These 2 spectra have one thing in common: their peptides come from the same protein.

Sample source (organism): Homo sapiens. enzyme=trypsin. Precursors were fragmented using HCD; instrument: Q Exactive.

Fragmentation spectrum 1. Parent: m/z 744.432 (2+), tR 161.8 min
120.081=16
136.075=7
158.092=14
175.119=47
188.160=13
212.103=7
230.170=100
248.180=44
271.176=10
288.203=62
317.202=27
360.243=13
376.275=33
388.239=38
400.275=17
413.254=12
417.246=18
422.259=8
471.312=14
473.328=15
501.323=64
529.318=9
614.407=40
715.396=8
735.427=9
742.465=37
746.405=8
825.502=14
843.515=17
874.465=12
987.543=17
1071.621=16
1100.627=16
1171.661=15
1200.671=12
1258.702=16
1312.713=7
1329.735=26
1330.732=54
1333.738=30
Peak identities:
175.119 → y1 +R
288.203 → y2 +L
417.246 → y3 +E
746.405 → y6 +TVE
874.465 → y7 +Q
987.543 → y8 +L
1100.627 → y9 +L
1171.661 → y10 +A
317.202 → b1 +[+229.1629]-S
388.239 → b2 +A
501.323 → b3 +L
614.407 → b4 +L
742.465 → b5 +Q
843.515 → b6 +T
1071.621 → b8 +VE
1200.671 → b9 +E
158.092 → y1-NH3
271.176 → y2-NH3
825.502 → b6-H2O
360.243 → a2
473.328 → a3
735.427 → p-H2O++
230.170 → whole tag
Rank 1: [+229.1629]-SALLQTVEELR (99%)

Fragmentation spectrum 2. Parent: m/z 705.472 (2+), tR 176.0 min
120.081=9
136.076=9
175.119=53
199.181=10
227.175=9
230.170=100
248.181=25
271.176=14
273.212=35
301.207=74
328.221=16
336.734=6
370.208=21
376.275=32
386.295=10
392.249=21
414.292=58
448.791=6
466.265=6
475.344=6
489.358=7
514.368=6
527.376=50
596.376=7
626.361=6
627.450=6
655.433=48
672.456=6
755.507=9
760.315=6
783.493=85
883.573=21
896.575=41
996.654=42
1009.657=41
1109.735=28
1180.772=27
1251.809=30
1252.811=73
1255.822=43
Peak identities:
175.119 → y1 +R
514.368 → y4 +LLL
627.450 → y5 +I
755.507 → y6 +Q
883.573 → y7 +Q
996.654 → y8 +L
1109.735 → y9 +I
301.207 → b1 +[+229.1629]-A
414.292 → b2 +I
527.376 → b3 +L
655.433 → b4 +Q
783.493 → b5 +Q
896.575 → b6 +I
1009.657 → b7 +L
271.176 → y2-NH3
273.212 → a1
386.295 → a2
199.181 → int IL-CO
227.175 → int IL
370.208 → int LQQ
230.170 → whole tag
Rank 1: [+229.1629]-AILQQILLLR (99%)

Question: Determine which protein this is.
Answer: TBC1 domain family member 1 (TBC1D1, Q86TI0).

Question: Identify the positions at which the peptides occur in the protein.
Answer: AILQQILLLR (727-736), SALLQTVEELR (1137-1147).

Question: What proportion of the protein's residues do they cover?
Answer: Covered residues: 21/1168 (2%).